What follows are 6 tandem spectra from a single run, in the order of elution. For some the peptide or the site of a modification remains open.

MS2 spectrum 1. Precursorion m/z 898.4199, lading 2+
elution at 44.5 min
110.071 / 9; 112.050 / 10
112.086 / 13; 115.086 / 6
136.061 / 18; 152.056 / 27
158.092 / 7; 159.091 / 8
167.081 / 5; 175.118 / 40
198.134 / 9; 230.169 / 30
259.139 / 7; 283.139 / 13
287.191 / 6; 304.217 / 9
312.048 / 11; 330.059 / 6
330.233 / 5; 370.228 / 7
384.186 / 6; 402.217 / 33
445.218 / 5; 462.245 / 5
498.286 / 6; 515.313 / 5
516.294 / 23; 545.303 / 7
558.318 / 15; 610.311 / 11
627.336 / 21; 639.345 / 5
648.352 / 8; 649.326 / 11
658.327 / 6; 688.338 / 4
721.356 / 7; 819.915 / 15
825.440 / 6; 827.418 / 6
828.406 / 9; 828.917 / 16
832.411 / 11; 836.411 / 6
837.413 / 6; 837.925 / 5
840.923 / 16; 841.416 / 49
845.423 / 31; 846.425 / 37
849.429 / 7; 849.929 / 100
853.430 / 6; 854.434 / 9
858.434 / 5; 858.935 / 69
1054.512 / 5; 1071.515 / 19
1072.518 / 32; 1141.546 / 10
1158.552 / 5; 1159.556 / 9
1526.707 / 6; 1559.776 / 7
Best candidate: [TMT6plex]-GDRS[Phospho]PEPGQTWTR (very high, 99%)
Ions assigned:
110.071 / 9 [n/a]; 112.050 / 10 [n/a]
112.086 / 13 [imm. R-NH3]; 115.086 / 6 [n/a]
136.061 / 18 [n/a]; 152.056 / 27 [n/a]
158.092 / 7 [y1-NH3]; 159.091 / 8 [imm. W]
167.081 / 5 [n/a]; 175.118 / 40 [y1]
198.134 / 9 [n/a]; 230.169 / 30 [cleaved tag]
259.139 / 7 [y2-NH3]; 283.139 / 13 [internal-PGQ]
287.191 / 6 [b1]; 304.217 / 9 [n/a]
312.048 / 11 [n/a]; 330.059 / 6 [n/a]
330.233 / 5 [n/a]; 370.228 / 7 [n/a]
384.186 / 6 [internal-PGQT]; 402.217 / 33 [b2]
445.218 / 5 [y3-NH3]; 462.245 / 5 [y3]
498.286 / 6 [n/a]; 515.313 / 5 [n/a]
516.294 / 23 [n/a]; 545.303 / 7 [n/a]
558.318 / 15 [b3]; 610.311 / 11 [n/a]
627.336 / 21 [b4-H3PO4]; 639.345 / 5 [n/a]
648.352 / 8 [n/a]; 649.326 / 11 [n/a]
658.327 / 6 [n/a]; 688.338 / 4 [n/a]
721.356 / 7 [n/a]; 819.915 / 15 [n/a]
825.440 / 6 [n/a]; 827.418 / 6 [y7-H2O]
828.406 / 9 [n/a]; 828.917 / 16 [n/a]
832.411 / 11 [n/a]; 836.411 / 6 [n/a]
837.413 / 6 [n/a]; 837.925 / 5 [n/a]
840.923 / 16 [n/a]; 841.416 / 49 [n/a]
845.423 / 31 [y7]; 846.425 / 37 [n/a]
849.429 / 7 [prec-H3PO4++]; 849.929 / 100 [n/a]
853.430 / 6 [b6-H3PO4]; 854.434 / 9 [n/a]
858.434 / 5 [n/a]; 858.935 / 69 [n/a]
1054.512 / 5 [n/a]; 1071.515 / 19 [y9]
1072.518 / 32 [n/a]; 1141.546 / 10 [n/a]
1158.552 / 5 [n/a]; 1159.556 / 9 [n/a]
1526.707 / 6 [n/a]; 1559.776 / 7 [n/a]

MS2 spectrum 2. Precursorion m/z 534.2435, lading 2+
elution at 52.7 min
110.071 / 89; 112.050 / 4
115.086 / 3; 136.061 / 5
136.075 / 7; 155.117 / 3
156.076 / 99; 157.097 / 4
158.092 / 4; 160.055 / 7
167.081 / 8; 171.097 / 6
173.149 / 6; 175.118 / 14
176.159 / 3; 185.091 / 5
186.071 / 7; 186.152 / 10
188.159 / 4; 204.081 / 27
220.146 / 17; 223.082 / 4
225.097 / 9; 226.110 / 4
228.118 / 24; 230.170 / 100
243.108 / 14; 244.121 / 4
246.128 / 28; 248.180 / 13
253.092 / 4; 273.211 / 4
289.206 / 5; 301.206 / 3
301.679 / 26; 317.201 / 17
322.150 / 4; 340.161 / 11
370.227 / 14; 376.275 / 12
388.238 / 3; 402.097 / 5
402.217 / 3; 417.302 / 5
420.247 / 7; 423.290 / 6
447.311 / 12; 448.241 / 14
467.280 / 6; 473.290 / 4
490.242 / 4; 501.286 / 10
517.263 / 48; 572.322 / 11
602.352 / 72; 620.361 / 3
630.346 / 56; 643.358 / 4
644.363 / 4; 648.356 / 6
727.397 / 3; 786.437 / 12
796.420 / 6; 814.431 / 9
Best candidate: [TMT6plex]-SMS[Phospho]LPSH (very high, 98%)
Ions assigned:
110.071 / 89 [imm. H]; 112.050 / 4 [n/a]
115.086 / 3 [n/a]; 136.061 / 5 [n/a]
136.075 / 7 [n/a]; 155.117 / 3 [n/a]
156.076 / 99 [y1]; 157.097 / 4 [internal-PS-CO]
158.092 / 4 [n/a]; 160.055 / 7 [n/a]
167.081 / 8 [internal-PS-H2O]; 171.097 / 6 [n/a]
173.149 / 6 [n/a]; 175.118 / 14 [n/a]
176.159 / 3 [n/a]; 185.091 / 5 [internal-PS]
186.071 / 7 [n/a]; 186.152 / 10 [n/a]
188.159 / 4 [n/a]; 204.081 / 27 [n/a]
220.146 / 17 [n/a]; 223.082 / 4 [n/a]
225.097 / 9 [y2-H2O]; 226.110 / 4 [n/a]
228.118 / 24 [n/a]; 230.170 / 100 [cleaved tag]
243.108 / 14 [y2]; 244.121 / 4 [n/a]
246.128 / 28 [n/a]; 248.180 / 13 [n/a]
253.092 / 4 [n/a]; 273.211 / 4 [n/a]
289.206 / 5 [a1]; 301.206 / 3 [n/a]
301.679 / 26 [n/a]; 317.201 / 17 [b1]
322.150 / 4 [y3-H2O]; 340.161 / 11 [y3]
370.227 / 14 [n/a]; 376.275 / 12 [n/a]
388.238 / 3 [n/a]; 402.097 / 5 [n/a]
402.217 / 3 [n/a]; 417.302 / 5 [n/a]
420.247 / 7 [a2]; 423.290 / 6 [n/a]
447.311 / 12 [n/a]; 448.241 / 14 [b2]
467.280 / 6 [n/a]; 473.290 / 4 [n/a]
490.242 / 4 [n/a]; 501.286 / 10 [n/a]
517.263 / 48 [b3-H3PO4]; 572.322 / 11 [n/a]
602.352 / 72 [n/a]; 620.361 / 3 [n/a]
630.346 / 56 [b4-H3PO4]; 643.358 / 4 [n/a]
644.363 / 4 [n/a]; 648.356 / 6 [n/a]
727.397 / 3 [b5-H3PO4]; 786.437 / 12 [n/a]
796.420 / 6 [n/a]; 814.431 / 9 [b6-H3PO4]

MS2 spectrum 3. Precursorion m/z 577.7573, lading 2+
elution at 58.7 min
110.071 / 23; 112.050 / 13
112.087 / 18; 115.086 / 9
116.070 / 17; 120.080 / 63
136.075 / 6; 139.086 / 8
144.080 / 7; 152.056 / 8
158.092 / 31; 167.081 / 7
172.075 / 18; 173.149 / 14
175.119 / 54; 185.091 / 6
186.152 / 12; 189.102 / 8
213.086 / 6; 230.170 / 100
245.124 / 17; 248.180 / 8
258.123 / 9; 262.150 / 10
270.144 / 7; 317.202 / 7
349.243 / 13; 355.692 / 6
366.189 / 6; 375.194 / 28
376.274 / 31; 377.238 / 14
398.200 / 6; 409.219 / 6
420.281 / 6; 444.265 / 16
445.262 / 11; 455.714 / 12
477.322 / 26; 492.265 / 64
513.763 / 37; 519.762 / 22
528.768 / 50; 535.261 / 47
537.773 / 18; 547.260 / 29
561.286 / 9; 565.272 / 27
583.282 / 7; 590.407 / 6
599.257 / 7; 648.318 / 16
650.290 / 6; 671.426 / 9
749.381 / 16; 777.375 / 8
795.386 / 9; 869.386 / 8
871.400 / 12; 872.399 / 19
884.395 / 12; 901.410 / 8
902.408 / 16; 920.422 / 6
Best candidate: [TMT6plex]-FDS[Phospho]SFSR (low, 60%); alternatively [TMT6plex]-FDSS[Phospho]FSR (very low, 35%)
Localization is not certain.
Ions assigned for the first candidate:
110.071 / 23 [n/a]; 112.050 / 13 [n/a]
112.087 / 18 [imm. R-NH3]; 115.086 / 9 [n/a]
116.070 / 17 [n/a]; 120.080 / 63 [imm. F]
136.075 / 6 [n/a]; 139.086 / 8 [n/a]
144.080 / 7 [n/a]; 152.056 / 8 [n/a]
158.092 / 31 [y1-NH3]; 167.081 / 7 [n/a]
172.075 / 18 [n/a]; 173.149 / 14 [n/a]
175.119 / 54 [y1]; 185.091 / 6 [n/a]
186.152 / 12 [n/a]; 189.102 / 8 [n/a]
213.086 / 6 [n/a]; 230.170 / 100 [cleaved tag]
245.124 / 17 [y2-NH3]; 248.180 / 8 [n/a]
258.123 / 9 [n/a]; 262.150 / 10 [y2]
270.144 / 7 [n/a]; 317.202 / 7 [n/a]
349.243 / 13 [a1]; 355.692 / 6 [n/a]
366.189 / 6 [n/a]; 375.194 / 28 [n/a]
376.274 / 31 [n/a]; 377.238 / 14 [b1]
398.200 / 6 [n/a]; 409.219 / 6 [y3]
420.281 / 6 [n/a]; 444.265 / 16 [n/a]
445.262 / 11 [n/a]; 455.714 / 12 [n/a]
477.322 / 26 [n/a]; 492.265 / 64 [b2]
513.763 / 37 [n/a]; 519.762 / 22 [n/a]
528.768 / 50 [prec-H3PO4++]; 535.261 / 47 [n/a]
537.773 / 18 [n/a]; 547.260 / 29 [n/a]
561.286 / 9 [b3-H3PO4]; 565.272 / 27 [y5-H3PO4]
583.282 / 7 [n/a]; 590.407 / 6 [n/a]
599.257 / 7 [n/a]; 648.318 / 16 [b4-H3PO4]
650.290 / 6 [n/a]; 671.426 / 9 [n/a]
749.381 / 16 [n/a]; 777.375 / 8 [n/a]
795.386 / 9 [b5-H3PO4]; 869.386 / 8 [n/a]
871.400 / 12 [n/a]; 872.399 / 19 [n/a]
884.395 / 12 [n/a]; 901.410 / 8 [n/a]
902.408 / 16 [n/a]; 920.422 / 6 [n/a]

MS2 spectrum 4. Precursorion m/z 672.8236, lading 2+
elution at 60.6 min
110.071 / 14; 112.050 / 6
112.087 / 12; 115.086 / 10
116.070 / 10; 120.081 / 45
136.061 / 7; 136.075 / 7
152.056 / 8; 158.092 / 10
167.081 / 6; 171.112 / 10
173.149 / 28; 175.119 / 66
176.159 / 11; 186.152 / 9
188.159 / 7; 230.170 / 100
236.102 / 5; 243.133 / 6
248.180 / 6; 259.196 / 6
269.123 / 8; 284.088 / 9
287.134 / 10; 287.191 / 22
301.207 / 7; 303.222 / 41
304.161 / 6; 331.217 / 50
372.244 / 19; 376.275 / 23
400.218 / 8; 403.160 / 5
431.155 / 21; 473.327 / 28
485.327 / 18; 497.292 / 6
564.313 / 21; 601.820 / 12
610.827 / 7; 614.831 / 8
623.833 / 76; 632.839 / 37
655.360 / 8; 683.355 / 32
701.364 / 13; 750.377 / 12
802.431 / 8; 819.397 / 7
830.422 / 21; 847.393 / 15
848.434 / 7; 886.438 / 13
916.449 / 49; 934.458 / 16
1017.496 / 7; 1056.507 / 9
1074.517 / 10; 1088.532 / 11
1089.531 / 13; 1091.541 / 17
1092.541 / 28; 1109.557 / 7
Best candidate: [TMT6plex]-TPS[Phospho]GEFLER (very high, 98%)
Ions assigned:
110.071 / 14 [n/a]; 112.050 / 6 [n/a]
112.087 / 12 [imm. R-NH3]; 115.086 / 10 [n/a]
116.070 / 10 [n/a]; 120.081 / 45 [imm. F]
136.061 / 7 [n/a]; 136.075 / 7 [n/a]
152.056 / 8 [n/a]; 158.092 / 10 [y1-NH3]
167.081 / 6 [n/a]; 171.112 / 10 [n/a]
173.149 / 28 [n/a]; 175.119 / 66 [y1]
176.159 / 11 [n/a]; 186.152 / 9 [n/a]
188.159 / 7 [n/a]; 230.170 / 100 [cleaved tag]
236.102 / 5 [n/a]; 243.133 / 6 [internal-LE]
248.180 / 6 [n/a]; 259.196 / 6 [n/a]
269.123 / 8 [n/a]; 284.088 / 9 [n/a]
287.134 / 10 [y2-NH3]; 287.191 / 22 [n/a]
301.207 / 7 [n/a]; 303.222 / 41 [a1]
304.161 / 6 [y2]; 331.217 / 50 [b1]
372.244 / 19 [n/a]; 376.275 / 23 [n/a]
400.218 / 8 [y3-NH3]; 403.160 / 5 [n/a]
431.155 / 21 [n/a]; 473.327 / 28 [n/a]
485.327 / 18 [n/a]; 497.292 / 6 [b3-H3PO4]
564.313 / 21 [y4]; 601.820 / 12 [n/a]
610.827 / 7 [n/a]; 614.831 / 8 [n/a]
623.833 / 76 [prec-H3PO4++]; 632.839 / 37 [n/a]
655.360 / 8 [n/a]; 683.355 / 32 [b5-H3PO4]
701.364 / 13 [n/a]; 750.377 / 12 [y6]
802.431 / 8 [n/a]; 819.397 / 7 [y7-H3PO4]
830.422 / 21 [b6-H3PO4]; 847.393 / 15 [n/a]
848.434 / 7 [n/a]; 886.438 / 13 [n/a]
916.449 / 49 [y8-H3PO4]; 934.458 / 16 [n/a]
1017.496 / 7 [n/a]; 1056.507 / 9 [n/a]
1074.517 / 10 [n/a]; 1088.532 / 11 [n/a]
1089.531 / 13 [n/a]; 1091.541 / 17 [n/a]
1092.541 / 28 [n/a]; 1109.557 / 7 [n/a]

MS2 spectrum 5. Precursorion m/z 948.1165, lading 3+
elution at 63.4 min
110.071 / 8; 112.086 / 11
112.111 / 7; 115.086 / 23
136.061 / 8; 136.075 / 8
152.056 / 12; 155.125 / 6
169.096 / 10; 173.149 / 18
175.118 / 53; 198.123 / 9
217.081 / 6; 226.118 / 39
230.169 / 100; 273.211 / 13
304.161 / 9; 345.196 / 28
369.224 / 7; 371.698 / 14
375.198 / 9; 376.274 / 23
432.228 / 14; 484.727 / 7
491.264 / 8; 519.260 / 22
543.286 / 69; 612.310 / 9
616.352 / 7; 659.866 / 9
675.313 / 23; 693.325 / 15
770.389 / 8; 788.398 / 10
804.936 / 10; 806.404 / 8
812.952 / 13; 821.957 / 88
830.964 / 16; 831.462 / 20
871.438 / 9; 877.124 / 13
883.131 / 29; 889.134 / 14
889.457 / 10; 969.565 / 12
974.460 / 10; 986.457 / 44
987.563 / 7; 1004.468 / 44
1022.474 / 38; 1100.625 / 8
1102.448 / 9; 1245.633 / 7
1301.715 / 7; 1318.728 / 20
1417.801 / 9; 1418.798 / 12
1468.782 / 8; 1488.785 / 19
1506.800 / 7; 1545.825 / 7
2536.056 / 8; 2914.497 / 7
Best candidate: [TMT6plex]-DSSSSLT[Phospho]DPQVSYVK[TMT6plex]S[Phospho]PAAER (very high, 98%)
Ions assigned:
110.071 / 8 [n/a]; 112.086 / 11 [imm. R-NH3]
112.111 / 7 [n/a]; 115.086 / 23 [n/a]
136.061 / 8 [n/a]; 136.075 / 8 [imm. Y]
152.056 / 12 [n/a]; 155.125 / 6 [n/a]
169.096 / 10 [internal-PA]; 173.149 / 18 [n/a]
175.118 / 53 [y1]; 198.123 / 9 [internal-PQ-CO]
217.081 / 6 [n/a]; 226.118 / 39 [internal-PQ]
230.169 / 100 [cleaved tag]; 273.211 / 13 [n/a]
304.161 / 9 [y2]; 345.196 / 28 [b1]
369.224 / 7 [n/a]; 371.698 / 14 [n/a]
375.198 / 9 [y3]; 376.274 / 23 [n/a]
432.228 / 14 [b2]; 484.727 / 7 [n/a]
491.264 / 8 [a3]; 519.260 / 22 [b3]
543.286 / 69 [y5]; 612.310 / 9 [y6-H3PO4]
616.352 / 7 [y9-H3PO4++]; 659.866 / 9 [y10-H3PO4++]
675.313 / 23 [b5-H2O]; 693.325 / 15 [b5]
770.389 / 8 [n/a]; 788.398 / 10 [b6-H2O]
804.936 / 10 [n/a]; 806.404 / 8 [b6]
812.952 / 13 [n/a]; 821.957 / 88 [y13-H3PO4++]
830.964 / 16 [n/a]; 831.462 / 20 [n/a]
871.438 / 9 [n/a]; 877.124 / 13 [n/a]
883.131 / 29 [n/a]; 889.134 / 14 [n/a]
889.457 / 10 [n/a]; 969.565 / 12 [y7-H3PO4]
974.460 / 10 [n/a]; 986.457 / 44 [n/a]
987.563 / 7 [n/a]; 1004.468 / 44 [b8-H3PO4]
1022.474 / 38 [n/a]; 1100.625 / 8 [n/a]
1102.448 / 9 [b8]; 1245.633 / 7 [n/a]
1301.715 / 7 [n/a]; 1318.728 / 20 [y10-H3PO4]
1417.801 / 9 [y11-H3PO4]; 1418.798 / 12 [y11-H3PO4 M+1]
1468.782 / 8 [n/a]; 1488.785 / 19 [n/a]
1506.800 / 7 [n/a]; 1545.825 / 7 [n/a]
2536.056 / 8 [n/a]; 2914.497 / 7 [n/a]

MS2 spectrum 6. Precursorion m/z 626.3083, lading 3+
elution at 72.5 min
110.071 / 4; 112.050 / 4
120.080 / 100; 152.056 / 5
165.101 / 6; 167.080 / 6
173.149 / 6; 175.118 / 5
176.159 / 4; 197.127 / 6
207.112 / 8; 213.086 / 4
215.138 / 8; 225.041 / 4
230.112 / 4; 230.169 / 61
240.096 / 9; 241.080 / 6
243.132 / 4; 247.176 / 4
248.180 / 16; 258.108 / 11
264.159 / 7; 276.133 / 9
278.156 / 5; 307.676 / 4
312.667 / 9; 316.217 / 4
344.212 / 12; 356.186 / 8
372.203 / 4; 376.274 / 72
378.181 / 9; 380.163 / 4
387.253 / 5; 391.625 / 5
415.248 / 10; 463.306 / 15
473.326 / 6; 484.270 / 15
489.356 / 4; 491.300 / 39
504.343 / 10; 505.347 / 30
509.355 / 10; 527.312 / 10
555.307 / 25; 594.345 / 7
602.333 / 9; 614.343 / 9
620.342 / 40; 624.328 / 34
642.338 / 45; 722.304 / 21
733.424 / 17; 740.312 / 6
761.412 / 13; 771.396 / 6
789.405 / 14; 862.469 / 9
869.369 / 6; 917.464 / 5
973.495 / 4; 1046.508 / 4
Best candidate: [TMT6plex]-NAS[Phospho]ASFQELEDK[TMT6plex] (very high, 99%)
Ions assigned:
110.071 / 4 [n/a]; 112.050 / 4 [n/a]
120.080 / 100 [imm. F]; 152.056 / 5 [n/a]
165.101 / 6 [n/a]; 167.080 / 6 [n/a]
173.149 / 6 [n/a]; 175.118 / 5 [n/a]
176.159 / 4 [n/a]; 197.127 / 6 [n/a]
207.112 / 8 [n/a]; 213.086 / 4 [n/a]
215.138 / 8 [internal-EL-CO]; 225.041 / 4 [n/a]
230.112 / 4 [internal-QE-CO]; 230.169 / 61 [cleaved tag]
240.096 / 9 [internal-QE-H2O]; 241.080 / 6 [n/a]
243.132 / 4 [internal-EL]; 247.176 / 4 [n/a]
248.180 / 16 [n/a]; 258.108 / 11 [internal-QE]
264.159 / 7 [n/a]; 276.133 / 9 [internal-FQ]
278.156 / 5 [n/a]; 307.676 / 4 [n/a]
312.667 / 9 [n/a]; 316.217 / 4 [a1]
344.212 / 12 [b1]; 356.186 / 8 [n/a]
372.203 / 4 [n/a]; 376.274 / 72 [y1]
378.181 / 9 [n/a]; 380.163 / 4 [n/a]
387.253 / 5 [a2]; 391.625 / 5 [n/a]
415.248 / 10 [b2]; 463.306 / 15 [n/a]
473.326 / 6 [n/a]; 484.270 / 15 [b3-H3PO4]
489.356 / 4 [n/a]; 491.300 / 39 [y2]
504.343 / 10 [n/a]; 505.347 / 30 [n/a]
509.355 / 10 [n/a]; 527.312 / 10 [n/a]
555.307 / 25 [b4-H3PO4]; 594.345 / 7 [n/a]
602.333 / 9 [y3-H2O]; 614.343 / 9 [n/a]
620.342 / 40 [y3]; 624.328 / 34 [n/a]
642.338 / 45 [b5-H3PO4]; 722.304 / 21 [b5-H2O]
733.424 / 17 [y4]; 740.312 / 6 [b5]
761.412 / 13 [n/a]; 771.396 / 6 [n/a]
789.405 / 14 [b6-H3PO4]; 862.469 / 9 [y5]
869.369 / 6 [b6-H2O]; 917.464 / 5 [b7-H3PO4]
973.495 / 4 [y6-NH3]; 1046.508 / 4 [b8-H3PO4]

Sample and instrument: Species: Homo sapiens. The enzyme used for digestion was trypsin. Instrument of acquisition: Q Exactive.